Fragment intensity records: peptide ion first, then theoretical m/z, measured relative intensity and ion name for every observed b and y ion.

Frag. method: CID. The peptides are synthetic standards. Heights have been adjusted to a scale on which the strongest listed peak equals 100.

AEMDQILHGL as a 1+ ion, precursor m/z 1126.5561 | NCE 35
326.182 9 y3
439.266 14 y4
447.154 5 b4
552.350 2 y5
575.213 2 b5
680.409 14 y6
688.297 15 b6
795.436 6 y7
801.381 17 b7
926.476 20 y8
938.440 100 b8
995.461 53 b9

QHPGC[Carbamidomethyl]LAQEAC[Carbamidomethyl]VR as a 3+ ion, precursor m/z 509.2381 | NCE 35
175.119 12 y1
217.613 2 y3 2+
253.131 4 y4 2+
266.125 2 b2
274.187 13 y2
317.652 5 y5 2+
347.160 14 b6 2+
363.178 9 b3
381.682 29 y6 2+
382.679 100 b7 2+
417.200 20 y7 2+
420.199 2 b4
434.218 36 y3
446.708 60 b8 2+
473.742 8 y8 2+
505.255 26 y4
546.748 29 b10 2+
553.758 3 y9 2+
580.230 5 b5
582.268 2 y10 2+
626.763 9 b11 2+
630.795 20 y11 2+
634.298 83 y5
676.298 24 b12 2+
693.314 16 b6
699.324 8 y12 2+
762.356 75 y6
764.351 31 b7
833.393 9 y7
892.409 3 b8

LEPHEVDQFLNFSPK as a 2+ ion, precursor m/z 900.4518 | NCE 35
331.198 2 y3
592.309 3 y5
606.288 3 b5
705.393 6 y6
730.862 6 y12 2+
779.388 100 y13 2+
820.384 5 b7
852.461 3 y7
948.442 1 b8
980.520 10 y8
1095.547 13 y9
1194.615 13 y10
1208.595 3 b10
1322.638 1 b11
1323.658 13 y11
1460.717 2 y12
1469.706 3 b12
1556.738 3 b13
1557.770 2 y13

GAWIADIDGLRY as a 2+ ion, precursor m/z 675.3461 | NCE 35
315.145 6 b3
338.182 9 y2
428.229 7 b4
451.266 3 y3
499.266 10 b5
508.288 7 y4
584.809 100 b11 2+
611.317 23 y10 2+
614.293 4 b6
623.315 15 y5
646.835 17 y11 2+
727.377 10 b7
736.399 4 y6
842.404 6 b8
851.426 15 y7
899.426 3 b9
922.463 17 y8
1012.510 12 b10
1035.547 6 y9
1168.611 7 b11

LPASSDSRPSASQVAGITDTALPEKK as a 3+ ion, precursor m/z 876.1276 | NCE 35
275.208 4 y2
282.181 3 b3
343.216 3 y6 2+
369.213 4 b4
393.740 2 y7 2+
404.250 2 y3
407.706 4 b8 2+
451.253 2 y8 2+
456.245 3 b5
499.749 3 b10 2+
501.303 41 y4
535.267 3 b11 2+
558.319 6 y10 2+
571.272 12 b6
578.783 5 b12 2+
586.830 23 y11 2+
614.387 15 y5
622.348 11 y12 2+
642.813 26 b13 2+
658.304 9 b7
671.882 22 y13 2+
685.424 10 y6
692.347 29 b14 2+
727.865 19 b15 2+
735.912 11 y14 2+
756.376 31 b16 2+
779.428 17 y15 2+
786.472 33 y7
812.918 45 b17 2+
814.405 33 b8
858.462 100 y17 2+
863.442 39 b18 2+
901.499 24 y8
906.989 6 y18 2+
911.458 10 b9
920.955 17 b19 2+
971.479 5 b20 2+
985.039 9 y19 2+
998.490 24 b10
1002.547 62 y9
1006.998 12 b21 2+
1028.555 34 y20 2+
1063.540 28 b22 2+
1069.527 7 b11
1086.069 15 y21 2+
1112.066 14 b23 2+
1115.631 22 y10
1129.585 25 y22 2+
1156.559 6 b12
1172.652 63 y11
1176.588 28 b24 2+
1208.619 36 y24 2+
1240.635 12 b25 2+
1243.689 33 y12
1257.146 10 y25 2+
1284.618 7 b13
1342.758 10 y13
1383.686 10 b14
1454.723 7 b15
1470.816 2 y14
1511.745 5 b16
1624.829 3 b17

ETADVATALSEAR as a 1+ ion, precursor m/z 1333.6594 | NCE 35
462.231 1 y4
575.315 2 y5
646.352 2 y6
818.437 2 y8
917.505 100 y9
1032.532 4 y10
1103.569 3 y11
1204.617 21 y12

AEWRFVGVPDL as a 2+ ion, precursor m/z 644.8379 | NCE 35
247.129 1 y2
344.182 57 y3
345.672 7 b5 2+
443.250 2 y4
473.251 1 b8 2+
500.271 4 y5
521.777 3 b9 2+
543.267 1 b4
544.798 2 y9 2+
579.291 14 b10 2+
599.340 2 y6
609.319 1 y10 2+
789.404 10 b6
846.426 2 b7
945.494 100 b8

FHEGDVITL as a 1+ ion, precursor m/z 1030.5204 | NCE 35
414.177 4 b3
586.226 10 b5
685.294 47 b6
746.393 5 y7
798.378 100 b7
883.452 3 y8
899.426 34 b8

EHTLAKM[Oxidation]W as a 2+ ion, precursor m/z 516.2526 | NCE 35
205.097 65 y1
267.109 61 b2
276.136 23 y4 2+
340.690 10 b6 2+
352.133 35 y2
368.156 23 b3
383.202 6 y6 2+
414.208 29 b7 2+
451.731 16 y7 2+
480.228 52 y3
481.241 32 b4
551.265 55 y4
552.278 32 b5
664.349 39 y5
680.373 19 b6
765.396 100 y6
827.408 23 b7

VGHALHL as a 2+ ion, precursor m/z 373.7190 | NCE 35
132.102 3 y1
157.097 2 b2
227.145 2 y4 2+
239.642 2 b5 2+
269.161 6 y2
294.156 23 b3
295.674 100 y5 2+
308.172 53 b6 2+
324.185 40 y6 2+
365.193 14 b4
382.245 4 y3
453.282 16 y4
478.277 3 b5
590.341 5 y5
615.336 7 b6
647.362 6 y6